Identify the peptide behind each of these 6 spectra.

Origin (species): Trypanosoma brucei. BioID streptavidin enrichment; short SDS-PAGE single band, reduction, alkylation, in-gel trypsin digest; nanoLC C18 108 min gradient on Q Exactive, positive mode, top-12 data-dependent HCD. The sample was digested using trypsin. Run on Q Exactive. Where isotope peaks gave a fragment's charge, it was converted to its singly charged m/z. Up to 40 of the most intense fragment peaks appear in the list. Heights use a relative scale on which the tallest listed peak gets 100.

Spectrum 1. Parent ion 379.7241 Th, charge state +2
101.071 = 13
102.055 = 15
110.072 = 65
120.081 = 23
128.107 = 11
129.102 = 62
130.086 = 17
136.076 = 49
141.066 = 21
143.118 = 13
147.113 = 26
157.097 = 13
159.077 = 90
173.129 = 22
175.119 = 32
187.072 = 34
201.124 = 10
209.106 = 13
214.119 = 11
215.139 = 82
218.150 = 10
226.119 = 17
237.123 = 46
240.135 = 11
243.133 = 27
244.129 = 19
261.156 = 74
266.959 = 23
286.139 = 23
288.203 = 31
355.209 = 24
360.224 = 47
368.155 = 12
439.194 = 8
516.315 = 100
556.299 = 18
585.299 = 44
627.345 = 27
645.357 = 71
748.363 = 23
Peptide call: IEGVVNK
Assignment confidence: 0.99
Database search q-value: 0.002; Protein match: Voltage-dependent anion-selective channel (25N14.5, Q586M2); Order taken from the database: G3-V4
Peaks accounted for: [(147.113, "y(1)"), (261.156, "y(2)"), (360.224, "y(3)"), (516.315, "y(5)"), (645.357, "y(6)"), (243.133, "b(2)"), (129.102, "y(1)-H2O"), (130.086, "y(1)-NH3"), (244.129, "y(2)-NH3"), (627.345, "y(6)-H2O"), (215.139, "a(2)"), (286.139, "internal-EGV"), (102.055, "immonium E")]

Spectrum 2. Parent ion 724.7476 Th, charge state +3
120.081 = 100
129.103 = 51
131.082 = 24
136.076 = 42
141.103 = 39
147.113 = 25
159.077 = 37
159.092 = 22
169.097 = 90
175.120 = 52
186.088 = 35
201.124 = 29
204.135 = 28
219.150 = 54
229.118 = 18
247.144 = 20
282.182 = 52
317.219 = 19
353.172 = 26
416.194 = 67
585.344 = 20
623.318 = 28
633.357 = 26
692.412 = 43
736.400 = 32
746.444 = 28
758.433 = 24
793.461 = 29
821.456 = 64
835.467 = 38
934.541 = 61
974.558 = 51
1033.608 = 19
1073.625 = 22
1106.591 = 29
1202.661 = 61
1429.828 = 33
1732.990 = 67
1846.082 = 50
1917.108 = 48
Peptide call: GTPALFGVIDKVDILNTTLGK
Assignment confidence: 0.99
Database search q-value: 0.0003; Protein match: 2-amino-3-ketobutyrate coenzyme A ligase, mitochondrial (Tb08.11J15.760, Q57YK7); Order taken from the database: G1-T2, G7-V8, I9-K11, D13-I14, N16-T18
Peaks accounted for: [(147.113, "y(1)"), (204.135, "y(2)"), (317.219, "y(3)"), (633.357, "y(6)"), (746.444, "y(7)"), (974.558, "y(9)"), (1073.625, "y(10)"), (1429.828, "y(13)"), (793.461, "y(15) 2+"), (1732.990, "y(16)"), (1846.082, "y(17)"), (1917.108, "y(18)"), (159.077, "b(2)"), (129.103, "y(1)-H2O"), (201.124, "y(4)-NH3 2+"), (131.082, "a(2)"), (282.182, "internal-PAL"), (585.344, "internal-PALFGV"), (120.081, "immonium F")]

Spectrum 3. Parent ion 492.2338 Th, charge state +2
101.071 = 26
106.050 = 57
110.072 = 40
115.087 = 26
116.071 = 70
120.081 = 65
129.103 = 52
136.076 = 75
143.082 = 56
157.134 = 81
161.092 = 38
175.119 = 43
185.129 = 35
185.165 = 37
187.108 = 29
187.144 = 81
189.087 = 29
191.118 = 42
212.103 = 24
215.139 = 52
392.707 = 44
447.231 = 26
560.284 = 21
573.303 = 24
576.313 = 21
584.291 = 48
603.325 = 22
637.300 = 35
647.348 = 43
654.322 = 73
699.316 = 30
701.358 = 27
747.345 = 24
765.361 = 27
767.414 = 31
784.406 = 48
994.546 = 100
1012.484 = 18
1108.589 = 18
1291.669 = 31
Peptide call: AFQLDSM[+15.9949]R
Assignment confidence: 0.90
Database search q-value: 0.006; Protein match: Aminopeptidase (Tb11.02.1070, Q386F5); Order taken from the database: A1-F2, L4-M7
Peaks accounted for: [(175.119, "y(1)"), (637.300, "y(5)"), (765.361, "y(6)"), (573.303, "y(5)-CH4SO"), (701.358, "y(6)-CH4SO"), (747.345, "y(6)-H2O"), (191.118, "a(2)"), (101.071, "immonium Q"), (120.081, "immonium F")]

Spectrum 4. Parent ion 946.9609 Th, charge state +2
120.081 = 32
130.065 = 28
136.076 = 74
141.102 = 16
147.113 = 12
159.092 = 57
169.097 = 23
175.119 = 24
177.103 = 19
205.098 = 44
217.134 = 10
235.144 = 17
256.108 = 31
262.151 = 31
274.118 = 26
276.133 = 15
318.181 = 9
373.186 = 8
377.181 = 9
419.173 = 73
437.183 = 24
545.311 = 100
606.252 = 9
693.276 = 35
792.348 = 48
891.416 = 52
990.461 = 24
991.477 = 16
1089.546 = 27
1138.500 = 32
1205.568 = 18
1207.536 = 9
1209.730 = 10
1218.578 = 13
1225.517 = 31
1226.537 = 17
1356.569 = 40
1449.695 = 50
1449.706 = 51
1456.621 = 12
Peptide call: GFLTQQEVSEWEAVNR
Assignment confidence: 0.90
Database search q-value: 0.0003; Protein match: DNA-directed RNA polymerase I subunit RPA1 (TRP11, P16355); Order taken from the database: G1-F2, T4-Q6, S9-N15
Peaks accounted for: [(175.119, "y(1)"), (990.461, "y(8)"), (1089.546, "y(9)"), (1218.578, "y(10)"), (205.098, "b(2)"), (318.181, "b(3)"), (177.103, "a(2)"), (120.081, "immonium F"), (159.092, "immonium W")]

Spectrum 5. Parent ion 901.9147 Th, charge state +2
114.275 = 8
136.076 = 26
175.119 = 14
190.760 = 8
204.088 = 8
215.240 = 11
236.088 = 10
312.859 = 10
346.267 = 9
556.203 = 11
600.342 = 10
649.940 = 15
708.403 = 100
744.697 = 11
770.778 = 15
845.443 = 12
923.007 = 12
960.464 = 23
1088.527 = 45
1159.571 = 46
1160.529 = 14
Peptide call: GGETNNAAGADASSPQLSR
Assignment confidence: 0.90
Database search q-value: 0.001; Protein match: Transcription elongation factor 1 homolog (TB927.1.1680, Q4GZ51); Order taken from the database: G1-A7, G9-A10, A12-S14, P15-S18
Peaks accounted for: [(175.119, "y(1)"), (600.342, "y(5)"), (845.443, "y(8)"), (960.464, "y(9)"), (1088.527, "y(11)"), (1159.571, "y(12)"), (556.203, "b(6)-NH3")]

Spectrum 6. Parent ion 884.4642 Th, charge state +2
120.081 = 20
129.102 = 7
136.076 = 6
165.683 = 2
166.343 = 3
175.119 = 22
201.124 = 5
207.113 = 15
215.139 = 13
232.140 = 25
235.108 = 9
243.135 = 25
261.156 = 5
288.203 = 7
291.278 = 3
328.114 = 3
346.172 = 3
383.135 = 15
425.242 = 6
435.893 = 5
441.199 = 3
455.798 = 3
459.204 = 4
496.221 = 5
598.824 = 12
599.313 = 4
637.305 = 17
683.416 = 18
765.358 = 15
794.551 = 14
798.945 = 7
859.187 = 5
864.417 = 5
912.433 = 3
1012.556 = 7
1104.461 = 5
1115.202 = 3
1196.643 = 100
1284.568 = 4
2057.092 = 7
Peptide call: ELISEPSGNSAPAQVLR
Assignment confidence: 0.90
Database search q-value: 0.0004; Protein match: PSP1 C-terminal domain-containing protein (Tb11.02.1660, Q385Z8); Order taken from the database: E1-L2, I3-E5, P6-S7, G8-A11, P12-V15
Peaks accounted for: [(175.119, "y(1)"), (288.203, "y(2)"), (683.416, "y(6)"), (1012.556, "y(10)"), (1196.643, "y(12)"), (598.824, "y(12) 2+"), (243.135, "b(2)"), (425.242, "b(4)-H2O"), (215.139, "a(2)"), (201.124, "internal-IS")]